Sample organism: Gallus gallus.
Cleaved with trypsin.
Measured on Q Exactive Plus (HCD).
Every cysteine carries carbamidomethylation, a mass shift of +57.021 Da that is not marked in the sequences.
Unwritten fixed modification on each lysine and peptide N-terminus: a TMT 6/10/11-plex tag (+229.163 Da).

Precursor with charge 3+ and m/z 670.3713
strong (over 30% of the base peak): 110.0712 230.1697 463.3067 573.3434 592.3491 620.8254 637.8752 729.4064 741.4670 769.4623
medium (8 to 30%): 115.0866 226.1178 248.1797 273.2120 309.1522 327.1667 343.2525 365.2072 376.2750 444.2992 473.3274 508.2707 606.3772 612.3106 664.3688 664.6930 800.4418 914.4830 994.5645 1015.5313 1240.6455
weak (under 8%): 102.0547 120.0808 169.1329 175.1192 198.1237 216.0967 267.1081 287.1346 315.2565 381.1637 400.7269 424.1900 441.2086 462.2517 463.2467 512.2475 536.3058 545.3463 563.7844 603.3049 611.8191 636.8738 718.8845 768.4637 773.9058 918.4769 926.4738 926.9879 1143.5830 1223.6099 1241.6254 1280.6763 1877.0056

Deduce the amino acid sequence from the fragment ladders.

A neutral mass of 2008.092 Da follows from the precursor at m/z 670.3713 with charge 3+.

y series from the C-terminal end, starting value H2O + H+ (19.018):
y1 376.2750: +357.2572 = K(+229.16)
y2 463.3067: +87.0317 = S
y3 592.3491: +129.0424 = E
y4 729.4064: +137.0573 = H
y5 800.4418: +71.0354 = A
y6 914.4830: +114.0412 = N
y7 1015.5313: +101.0483 = T
y8 1143.5830: +128.0517 = Q
y9 1240.6455: +97.0625 = P
Remainder from the last y ion to MH+: 768.45 = residues left unassigned

b series read N-terminus first; origin at a proton (1.007):
b1 343.2525: +342.2452 = L/I with the terminal +229.16
b2 444.2992: +101.0467 = T
b3 573.3434: +129.0442 = E
b5 769.4623: +196.1189 = a gap consistent with P + V
b7 994.5645: +225.1022 = a gap consistent with P + Q

That gives LTE(196.1189 Da)PQTNAHESK; these steps do not settle the rest. Read L as L or I.

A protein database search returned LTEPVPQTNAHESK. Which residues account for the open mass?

196.1189 = PV (calculated 196.121)
Peptide mass: 2008.099 Da (calculated).

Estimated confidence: firm
Peak assignments: 102.05: imm. E, 110.07: imm. H, 198.12: internal PQ-CO, 216.10: internal TN, 226.12: internal PQ, 230.17: intact tag, 267.11: internal HE, 287.13: internal TNA, 309.15: internal PQT-H2O, 315.26: a1, 327.17: internal PQT, 343.25: b1, 365.21: y4^2, 376.28: y1, 400.73: y5^2, 424.19: internal TNAH, 441.21: internal PQTN, 444.30: b2, 463.31: y2, 508.27: y7^2, 512.25: internal PQTNA, 545.35: a3, 563.78: y8-NH3^2, 573.34: b3, 592.35: y3, 611.82: y9-H2O^2, 612.31: y9-NH3^2, 620.83: y9^2, 664.37: prec-H2O^3, 664.69: prec-NH3^3, 718.88: y11^2, 729.41: y4, 741.47: a5, 769.46: b5, 773.91: b12^2, 800.44: y5, 914.48: y6, 994.56: b7, 1015.53: y7, 1143.58: y8, 1223.61: y9-NH3, 1240.65: y9